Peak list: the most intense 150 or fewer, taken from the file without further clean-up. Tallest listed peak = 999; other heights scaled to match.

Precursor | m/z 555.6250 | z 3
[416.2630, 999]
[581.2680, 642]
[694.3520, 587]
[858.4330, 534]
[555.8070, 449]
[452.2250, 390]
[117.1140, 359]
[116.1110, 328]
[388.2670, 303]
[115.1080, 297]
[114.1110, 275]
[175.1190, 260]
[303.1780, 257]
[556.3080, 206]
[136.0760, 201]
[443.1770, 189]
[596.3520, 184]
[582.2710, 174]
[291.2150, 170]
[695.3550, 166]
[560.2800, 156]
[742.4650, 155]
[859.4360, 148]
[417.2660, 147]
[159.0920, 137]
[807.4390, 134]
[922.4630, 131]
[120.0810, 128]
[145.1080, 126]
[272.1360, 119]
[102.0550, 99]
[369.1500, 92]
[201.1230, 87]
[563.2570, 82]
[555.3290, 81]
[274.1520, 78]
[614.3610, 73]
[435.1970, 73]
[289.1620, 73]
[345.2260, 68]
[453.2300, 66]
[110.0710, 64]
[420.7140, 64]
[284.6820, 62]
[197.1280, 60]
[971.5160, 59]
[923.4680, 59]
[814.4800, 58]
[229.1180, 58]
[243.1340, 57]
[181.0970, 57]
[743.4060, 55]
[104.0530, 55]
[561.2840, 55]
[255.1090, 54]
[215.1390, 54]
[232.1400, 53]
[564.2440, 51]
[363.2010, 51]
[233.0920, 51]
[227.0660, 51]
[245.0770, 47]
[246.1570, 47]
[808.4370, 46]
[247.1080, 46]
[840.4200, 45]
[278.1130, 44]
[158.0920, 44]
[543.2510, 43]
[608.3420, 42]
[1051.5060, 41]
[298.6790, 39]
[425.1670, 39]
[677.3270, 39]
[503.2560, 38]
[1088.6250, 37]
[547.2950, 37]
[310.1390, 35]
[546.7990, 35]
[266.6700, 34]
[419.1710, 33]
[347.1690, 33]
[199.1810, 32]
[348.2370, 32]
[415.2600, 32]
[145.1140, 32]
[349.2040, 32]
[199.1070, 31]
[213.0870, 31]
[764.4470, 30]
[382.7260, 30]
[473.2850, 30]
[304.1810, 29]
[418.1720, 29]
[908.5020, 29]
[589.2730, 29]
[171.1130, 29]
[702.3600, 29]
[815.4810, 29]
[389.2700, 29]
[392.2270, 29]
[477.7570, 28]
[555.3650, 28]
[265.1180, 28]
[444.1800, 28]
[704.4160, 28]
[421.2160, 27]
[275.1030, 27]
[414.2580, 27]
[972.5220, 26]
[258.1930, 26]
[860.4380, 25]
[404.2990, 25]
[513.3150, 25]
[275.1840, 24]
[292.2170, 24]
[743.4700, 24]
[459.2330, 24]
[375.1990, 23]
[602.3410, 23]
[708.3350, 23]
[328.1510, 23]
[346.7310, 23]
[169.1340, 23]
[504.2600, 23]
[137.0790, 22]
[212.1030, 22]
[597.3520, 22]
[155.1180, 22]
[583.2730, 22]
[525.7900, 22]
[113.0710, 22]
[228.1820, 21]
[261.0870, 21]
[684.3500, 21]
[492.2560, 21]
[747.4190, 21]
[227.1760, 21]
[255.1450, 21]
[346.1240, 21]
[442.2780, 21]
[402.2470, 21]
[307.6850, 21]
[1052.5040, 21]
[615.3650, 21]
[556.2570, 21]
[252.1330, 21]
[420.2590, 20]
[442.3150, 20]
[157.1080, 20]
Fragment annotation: 175.1190 is y1 | 289.1620 is y2 | 452.2250 is y3 | 581.2680 is y4 | 694.3520 is y5 | 807.4390 is y6 | 922.4630 is y7 | 1051.5060 is y8 | 232.1400 is b1 | 303.1780 is b2 | 416.2630 is b3 | 513.3150 is b4 | 614.3610 is b5 | 743.4060 is b6 | 858.4330 is b7 | 971.5160 is b8 | 157.1080 is y1-H2O | 158.0920 is y1-NH3 | 272.1360 is y2-NH3 | 435.1970 is y3-NH3 | 563.2570 is y4-H2O | 564.2440 is y4-NH3 | 677.3270 is y5-NH3 | 596.3520 is b5-H2O | 840.4200 is b7-H2O | 275.1840 is a2 | 388.2670 is a3 | 171.1130 is PT-CO internal | 181.0970 is PT-H2O internal | 199.1070 is PT internal | 199.1810 is LL-CO internal | 201.1230 is DL-CO internal | 215.1390 is LE-CO internal | 227.0660 is ED-H2O internal | 227.1760 is LL internal | 229.1180 is DL internal | 243.1340 is LE internal | 245.0770 is ED internal | 278.1130 is YN internal | 310.1390 is PTE-H2O internal | 328.1510 is PTE internal | 346.1240 is TED internal | 443.1770 is PTED internal | 102.0550 is imm E | 136.0760 is imm Y | 145.1080 is whole tag | 114.1110 is tag reporter | 115.1080 is tag reporter | 116.1110 is tag reporter | 117.1140 is tag reporter | 137.0790 is imm Y M+1 | 304.1810 is b2 M+1 | 389.2700 is a3 M+1 | 417.2660 is b3 M+1 | 444.1800 is PTED internal M+1 | 453.2300 is y3 M+1 | 582.2710 is y4 M+1 | 583.2730 is y4 M+2 | 597.3520 is b5-H2O M+1 | 615.3650 is b5 M+1 | 695.3550 is y5 M+1 | 808.4370 is y6 M+1 | 859.4360 is b7 M+1 | 860.4380 is b7 M+2 | 923.4680 is y7 M+1 | 972.5220 is b8 M+1 | 1052.5040 is y8 M+1
Proposed peptide: (itraq4)-SALPTEDLLEYNR
Confidence in the match: 0.99
Mods: an iTRAQ 4-plex tag on the N-terminus
Elemental formula: C70[13C]3H117N18[15N]O25
Theoretical neutral mass: 1663.8539 Da
Share of listed intensity explained: 69%
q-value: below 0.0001
Organism: Mus musculus
Observed mass: 1663.853 Da

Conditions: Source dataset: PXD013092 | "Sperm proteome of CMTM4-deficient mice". The sample analysed here came from Mus musculus. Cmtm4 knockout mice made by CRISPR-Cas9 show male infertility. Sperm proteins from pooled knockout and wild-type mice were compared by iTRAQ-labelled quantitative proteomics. Pooled sperm proteins reduced with DTT, alkylated with iodoacetamide, trypsin digested overnight, iTRAQ labelled; analysed on a Q Exactive. Experimental condition: material: sperm; itraq mix: Cmtm4 knockout and wild type. Proteins were digested with trypsin. The instrument used was Q Exactive.